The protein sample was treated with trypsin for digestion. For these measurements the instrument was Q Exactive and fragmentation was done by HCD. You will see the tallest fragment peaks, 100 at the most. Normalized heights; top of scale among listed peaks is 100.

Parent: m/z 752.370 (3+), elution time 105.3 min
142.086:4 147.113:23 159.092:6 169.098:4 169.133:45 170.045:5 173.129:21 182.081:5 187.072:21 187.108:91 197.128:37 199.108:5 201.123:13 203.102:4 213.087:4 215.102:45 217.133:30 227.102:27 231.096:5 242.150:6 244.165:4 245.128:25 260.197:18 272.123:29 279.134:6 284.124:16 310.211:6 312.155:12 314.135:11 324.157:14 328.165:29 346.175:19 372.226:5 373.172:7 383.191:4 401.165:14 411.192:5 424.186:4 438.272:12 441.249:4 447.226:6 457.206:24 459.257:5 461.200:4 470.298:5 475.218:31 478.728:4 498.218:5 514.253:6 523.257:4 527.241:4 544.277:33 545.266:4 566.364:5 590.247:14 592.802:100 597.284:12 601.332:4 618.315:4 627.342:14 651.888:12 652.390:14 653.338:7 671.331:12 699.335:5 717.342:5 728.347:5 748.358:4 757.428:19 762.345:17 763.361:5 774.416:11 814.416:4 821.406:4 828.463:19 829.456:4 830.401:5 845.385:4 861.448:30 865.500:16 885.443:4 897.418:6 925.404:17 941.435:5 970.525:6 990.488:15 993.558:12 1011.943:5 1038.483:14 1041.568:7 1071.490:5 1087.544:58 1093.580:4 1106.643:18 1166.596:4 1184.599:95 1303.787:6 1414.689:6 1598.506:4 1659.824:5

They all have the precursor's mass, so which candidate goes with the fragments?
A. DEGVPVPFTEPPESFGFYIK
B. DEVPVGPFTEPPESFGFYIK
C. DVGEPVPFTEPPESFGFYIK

The answer is DVGEPVPFTEPPESFGFYIK, option C.

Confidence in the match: 99%
Assignments:
147.11	y1
169.13	int PV-CO
187.07	int GE
187.11	a2
197.13	int PV
199.11	int EP-CO
203.10	int TE-CO
213.09	int TE-H2O
215.10	b2
217.13	int PF-CO
227.10	int EP
231.10	int TE
245.13	int PF
260.20	y2
272.12	b3
284.12	int GEP
314.14	int PES
324.16	int EPP
328.17	int PFT-H2O
346.18	int PFT
373.17	a4
383.19	int VGEP
401.17	b4
441.25	int PVPF
461.20	int PESF
475.22	int PFTE
498.22	b5
544.28	y9^2
592.80	y10^2
597.28	b6
627.34	y5
699.34	y12-NH3^2
774.42	y6
861.45	y7
990.49	y8
1071.49	b10
1087.54	y9
1166.60	y10-H2O
1184.60	y10
1414.69	y12